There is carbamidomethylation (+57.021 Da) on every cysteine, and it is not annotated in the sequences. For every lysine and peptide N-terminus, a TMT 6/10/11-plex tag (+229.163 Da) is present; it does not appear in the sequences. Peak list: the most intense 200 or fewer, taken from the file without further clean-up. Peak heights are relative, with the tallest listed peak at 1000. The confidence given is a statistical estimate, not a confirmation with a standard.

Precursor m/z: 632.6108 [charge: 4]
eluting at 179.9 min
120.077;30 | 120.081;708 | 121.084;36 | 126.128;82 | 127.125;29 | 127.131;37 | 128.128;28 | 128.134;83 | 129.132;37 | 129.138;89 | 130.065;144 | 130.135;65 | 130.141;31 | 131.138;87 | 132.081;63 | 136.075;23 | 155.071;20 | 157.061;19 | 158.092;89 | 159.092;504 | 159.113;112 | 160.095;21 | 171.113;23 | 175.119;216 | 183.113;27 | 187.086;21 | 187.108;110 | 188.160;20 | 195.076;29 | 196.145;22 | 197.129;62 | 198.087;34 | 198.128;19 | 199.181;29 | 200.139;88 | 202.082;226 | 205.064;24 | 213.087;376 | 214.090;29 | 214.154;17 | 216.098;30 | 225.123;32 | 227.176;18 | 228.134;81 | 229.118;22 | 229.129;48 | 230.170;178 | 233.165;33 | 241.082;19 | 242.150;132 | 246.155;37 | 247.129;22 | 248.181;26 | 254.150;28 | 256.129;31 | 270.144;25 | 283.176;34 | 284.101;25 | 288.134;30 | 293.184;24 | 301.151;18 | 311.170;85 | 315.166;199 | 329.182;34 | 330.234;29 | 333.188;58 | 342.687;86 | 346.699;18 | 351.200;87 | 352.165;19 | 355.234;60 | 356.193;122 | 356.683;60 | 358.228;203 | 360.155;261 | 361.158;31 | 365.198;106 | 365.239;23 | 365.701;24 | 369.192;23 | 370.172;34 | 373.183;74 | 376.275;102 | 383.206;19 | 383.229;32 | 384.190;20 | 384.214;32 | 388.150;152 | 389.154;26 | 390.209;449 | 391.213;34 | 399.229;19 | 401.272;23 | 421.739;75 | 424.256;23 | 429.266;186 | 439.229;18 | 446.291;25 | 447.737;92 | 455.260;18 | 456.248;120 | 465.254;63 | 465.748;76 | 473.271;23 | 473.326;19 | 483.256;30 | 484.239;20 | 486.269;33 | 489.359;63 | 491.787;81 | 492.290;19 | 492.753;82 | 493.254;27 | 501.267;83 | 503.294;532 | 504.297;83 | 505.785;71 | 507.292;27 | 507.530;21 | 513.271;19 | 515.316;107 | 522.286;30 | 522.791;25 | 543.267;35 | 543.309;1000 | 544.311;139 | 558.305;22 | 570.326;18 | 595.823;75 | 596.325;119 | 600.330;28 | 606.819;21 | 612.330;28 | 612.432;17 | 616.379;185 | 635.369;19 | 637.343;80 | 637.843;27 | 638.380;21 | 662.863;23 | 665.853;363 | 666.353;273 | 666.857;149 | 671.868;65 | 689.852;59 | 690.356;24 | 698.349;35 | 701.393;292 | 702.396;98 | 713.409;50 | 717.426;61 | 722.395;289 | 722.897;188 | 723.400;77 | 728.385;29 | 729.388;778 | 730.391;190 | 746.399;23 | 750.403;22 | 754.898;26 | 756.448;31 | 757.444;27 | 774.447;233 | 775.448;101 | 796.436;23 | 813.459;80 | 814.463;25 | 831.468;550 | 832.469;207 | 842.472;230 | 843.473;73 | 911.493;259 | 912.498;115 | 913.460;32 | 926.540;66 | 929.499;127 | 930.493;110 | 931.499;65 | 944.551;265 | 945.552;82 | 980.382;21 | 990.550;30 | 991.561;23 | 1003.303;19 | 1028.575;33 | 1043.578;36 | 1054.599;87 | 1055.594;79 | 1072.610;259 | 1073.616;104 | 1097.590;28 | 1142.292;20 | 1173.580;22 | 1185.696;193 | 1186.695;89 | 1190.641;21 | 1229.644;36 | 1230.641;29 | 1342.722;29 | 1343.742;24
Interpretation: QANWLSVSNIIQLGGTIIGSAR
P(correct): 99%
Mods: only the fixed ones | Chemical formula: C109[13C]4H188N31[15N]O33 | Theoretical neutral mass: 2526.4121 Da | Precursor mass error: +0.8 ppm | Explained intensity: 60% | Protein's organism: Homo sapiens | Observed mass: 2526.414 Da | Stretches of unproven order: S8-N9
Fragment matches: 126.128 -> tag reporter, 127.125 -> tag reporter, 127.131 -> tag reporter, 128.128 -> tag reporter, 128.134 -> tag reporter, 129.132 -> tag reporter, 129.138 -> tag reporter, 130.135 -> tag reporter, 130.141 -> tag reporter, 131.138 -> tag reporter, 158.092 -> y1-NH3, 159.092 -> immonium W, 159.113 -> internal SV-CO, 160.095 -> immonium W 13C, 171.113 -> internal LG, 175.119 -> y1, 187.108 -> internal SV, 198.087 -> internal GGT-H2O, 199.181 -> internal II-CO, 200.139 -> internal NI-CO, 202.082 -> internal SN, 214.154 -> internal IQ-CO, 216.098 -> internal GGT, 227.176 -> internal II, 228.134 -> internal NI, 229.129 -> y2-NH3, 230.170 -> tag ion, 242.150 -> internal IQ, 246.155 -> y2, 301.151 -> internal VSN, 315.166 -> internal SNI, 329.182 -> internal LGGT, 330.234 -> a1, 333.188 -> y3, 355.234 -> internal IIQ, 356.193 -> internal QLGG, 358.228 -> b1, 373.183 -> y4-NH3, 390.209 -> y4, 391.213 -> y4 13C, 401.272 -> a2, 429.266 -> b2, 486.269 -> y5-NH3, 503.294 -> y5, 504.297 -> y5 13C, 515.316 -> a3, 543.309 -> b3, 544.311 -> b3 13C, 616.379 -> y6, 701.393 -> a4, 702.396 -> a4 13C, 717.426 -> y7, 729.388 -> b4, 730.391 -> b4 13C, 774.447 -> y8, 775.448 -> y8 13C, 813.459 -> y9-H2O, 814.463 -> y9-H2O 13C, 831.468 -> y9, 832.469 -> y9 13C, 842.472 -> b5, 843.473 -> b5 13C, 911.493 -> b6-H2O, 912.498 -> b6-H2O 13C, 926.540 -> y10-H2O, 929.499 -> b6, 944.551 -> y10, 945.552 -> y10 13C, 1028.575 -> b7, 1054.599 -> y11-H2O, 1055.594 -> y11-H2O 13C, 1072.610 -> y11, 1073.616 -> y11 13C, 1097.590 -> b8-H2O, 1185.696 -> y12, 1186.695 -> y12 13C, 1229.644 -> b9, 1230.641 -> b9 13C, 1342.722 -> b10

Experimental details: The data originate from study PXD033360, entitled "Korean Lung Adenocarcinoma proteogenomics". This sample is of Homo sapiens origin. Recorded for this sample: material: lung tissue; clinical group: never-smoker lung adenocarcinoma without EGFR or ALK alteration; extract: tryptic peptides, high-pH reversed-phase fraction, global proteome; fraction: 5. Enzyme used for proteolysis: trypsin. Fragmentation by HCD; spectra measured on Q Exactive.